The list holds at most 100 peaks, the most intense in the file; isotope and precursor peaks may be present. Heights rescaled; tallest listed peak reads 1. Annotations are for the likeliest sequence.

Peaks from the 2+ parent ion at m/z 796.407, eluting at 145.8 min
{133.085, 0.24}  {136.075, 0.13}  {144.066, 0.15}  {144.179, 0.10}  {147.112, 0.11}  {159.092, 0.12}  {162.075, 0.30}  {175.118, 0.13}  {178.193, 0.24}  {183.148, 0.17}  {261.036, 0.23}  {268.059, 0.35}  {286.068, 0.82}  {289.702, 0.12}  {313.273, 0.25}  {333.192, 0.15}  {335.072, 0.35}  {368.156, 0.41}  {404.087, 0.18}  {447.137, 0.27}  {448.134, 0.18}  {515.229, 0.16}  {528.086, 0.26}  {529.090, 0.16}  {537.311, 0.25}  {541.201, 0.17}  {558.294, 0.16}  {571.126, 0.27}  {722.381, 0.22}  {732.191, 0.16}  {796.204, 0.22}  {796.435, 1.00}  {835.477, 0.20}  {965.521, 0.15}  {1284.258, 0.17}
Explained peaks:
- y1, 175.118
- y3, 333.192
- y6, 722.381
- y7, 835.477
- b3, 368.156
- b4, 515.229
- y5-17, 558.294
Match: (pyro)-QQQFLEIFLEGTR
Confidence: 0.99
Chemical formula: C73H110N18O22
Calculated mass: 1590.8042 Da
Explained intensity: 17%
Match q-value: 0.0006
Source protein: Glycerol-3-phosphate acyltransferase 1, mitochondrial (GPAM, Q9HCL2)
Position in protein: 306-318
Observed mass: 1590.799 Da

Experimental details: The sample was sourced from Homo sapiens. The sample: material: retinal pigment epithelium, organelle-enriched fraction; clinical group: no AMD (Minnesota Grading System stage 1). Digestion enzyme: trypsin. Tandem mass spectra were obtained on Orbitrap Fusion Lumos.